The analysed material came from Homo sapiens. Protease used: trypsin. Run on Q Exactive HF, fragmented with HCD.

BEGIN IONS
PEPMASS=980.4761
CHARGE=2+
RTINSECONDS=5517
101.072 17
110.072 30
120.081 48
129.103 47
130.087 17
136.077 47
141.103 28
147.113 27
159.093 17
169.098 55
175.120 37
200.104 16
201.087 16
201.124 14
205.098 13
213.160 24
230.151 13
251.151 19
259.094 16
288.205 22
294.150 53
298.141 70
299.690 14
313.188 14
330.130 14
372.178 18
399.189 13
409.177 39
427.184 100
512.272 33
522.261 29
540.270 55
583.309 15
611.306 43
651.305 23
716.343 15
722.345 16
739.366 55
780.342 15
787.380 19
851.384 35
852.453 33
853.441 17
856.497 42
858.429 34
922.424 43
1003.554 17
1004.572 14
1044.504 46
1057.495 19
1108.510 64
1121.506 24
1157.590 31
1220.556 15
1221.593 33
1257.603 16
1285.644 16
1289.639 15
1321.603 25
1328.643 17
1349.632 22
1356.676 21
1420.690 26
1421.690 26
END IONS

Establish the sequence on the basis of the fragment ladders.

With a charge of 2+, the precursor at m/z 980.4761 amounts to 1958.938 Da as a neutral molecule.

We read the y series from the C-terminus, starting from water plus a proton (19.018):
y1 147.113: +128.095 = K
y2 294.150: +147.037 = M(+15.99)
y3 409.177: +115.027 = D
y4 522.261: +113.084 = L/I
y5 651.305: +129.044 = E
y6 780.342: +129.037 = E
y7 851.384: +71.042 = A
y8 922.424: +71.040 = A
y9 1108.510: +186.086 = W
y10 1221.593: +113.083 = L/I
y12 1420.690: +199.097 = possibly A + Q (order not shown)
Subtracting the last y ion from MH+: 539.25 = an unresolved gap

In the b series, reading runs from the N-terminus and begins at a proton (1.007):
b2 169.098: +168.091 = possibly A + P (order not shown)
b3 298.141: +129.043 = E
b4 427.184: +129.043 = E
b5 540.270: +113.086 = L/I
b6 611.306: +71.036 = A
b7 739.366: +128.060 = Q
b8 852.453: +113.087 = L/I

Result: [168.091]EELAQLWAAEELDM[+15.9949]K, incomplete where a mass is shown. L is written for L/I.

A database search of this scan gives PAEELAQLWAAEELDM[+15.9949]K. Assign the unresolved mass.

The gap of 168.091 is PA, calculated 168.090.
The peptide's calculated mass is 1958.930 Da.

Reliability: firm, 99%
Fragment assignments:
ion	m/z
immonium Q	101.072
y1-H2O	129.103
y1-NH3	130.087
a2	141.103
y1	147.113
immonium W	159.093
b2	169.098
int. AQ	200.104
int. AE	201.087
y2-CH4SO	230.151
int. EE	259.094
y2	294.150
b3	298.141
int. LAQ	313.188
int. AEE	330.130
int. EEL	372.178
a4	399.189
y3	409.177
b4	427.184
a5	512.272
y4	522.261
b5	540.270
a6	583.309
b6	611.306
y5	651.305
b7-NH3	722.345
b7	739.366
y6	780.342
y7	851.384
b8	852.453
y8-CH4SO	858.429
y8	922.424
y9-CH4SO	1044.504
y9	1108.510
y10-CH4SO	1157.590
y10	1221.593
y11-CH4SO	1285.644
y12	1420.690
y12 M+1	1421.690